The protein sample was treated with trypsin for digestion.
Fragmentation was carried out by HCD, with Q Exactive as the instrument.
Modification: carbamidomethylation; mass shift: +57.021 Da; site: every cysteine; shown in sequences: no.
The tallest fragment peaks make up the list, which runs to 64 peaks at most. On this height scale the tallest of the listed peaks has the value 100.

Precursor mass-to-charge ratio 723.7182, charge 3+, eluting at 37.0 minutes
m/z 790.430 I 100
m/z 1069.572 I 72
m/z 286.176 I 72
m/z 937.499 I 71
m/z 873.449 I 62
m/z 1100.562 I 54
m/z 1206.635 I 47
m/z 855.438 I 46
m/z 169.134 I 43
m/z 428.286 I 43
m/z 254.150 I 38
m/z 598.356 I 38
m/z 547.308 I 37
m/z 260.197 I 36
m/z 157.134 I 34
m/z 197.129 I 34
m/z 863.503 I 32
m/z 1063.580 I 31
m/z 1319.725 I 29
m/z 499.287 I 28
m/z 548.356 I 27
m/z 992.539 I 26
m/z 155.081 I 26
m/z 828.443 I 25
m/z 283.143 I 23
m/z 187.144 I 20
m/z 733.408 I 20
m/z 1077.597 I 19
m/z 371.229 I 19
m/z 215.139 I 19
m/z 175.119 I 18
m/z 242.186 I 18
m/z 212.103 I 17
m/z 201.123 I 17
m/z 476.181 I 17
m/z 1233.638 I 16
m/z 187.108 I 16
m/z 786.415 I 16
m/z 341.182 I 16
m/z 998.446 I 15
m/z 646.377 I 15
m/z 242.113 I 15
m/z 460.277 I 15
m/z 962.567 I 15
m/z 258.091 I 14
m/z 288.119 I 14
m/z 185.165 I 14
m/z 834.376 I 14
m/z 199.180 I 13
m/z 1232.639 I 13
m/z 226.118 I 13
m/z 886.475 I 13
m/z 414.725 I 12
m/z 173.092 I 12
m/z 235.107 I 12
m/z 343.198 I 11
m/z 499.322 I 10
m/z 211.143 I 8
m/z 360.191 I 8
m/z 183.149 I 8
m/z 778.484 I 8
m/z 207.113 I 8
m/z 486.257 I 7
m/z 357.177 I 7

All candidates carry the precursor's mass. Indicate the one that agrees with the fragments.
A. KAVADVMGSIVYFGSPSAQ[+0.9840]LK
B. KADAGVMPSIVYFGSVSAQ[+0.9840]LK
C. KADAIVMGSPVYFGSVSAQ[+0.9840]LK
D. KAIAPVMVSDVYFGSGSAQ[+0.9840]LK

KADAIVMGSPVYFGSVSAQ[+0.9840]LK, candidate C.

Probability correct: 0.95
Matched peaks:
  242.11 internal GSP
  242.19 y2-H2O
  260.20 y2
  288.12 internal SAQ[+0.9840]
  341.18 internal GSPV
  360.19 internal PVY
  371.23 y3-H2O
  460.28 y4
  499.29 b5
  547.31 y5
  598.36 b6
  646.38 y6
  733.41 y7
  786.42 b8
  790.43 y8
  855.44 b17²⁺
  873.45 b9
  937.50 y9
  1069.57 b11
  1100.56 y10
  1232.64 b12
  1233.64 b12 M+1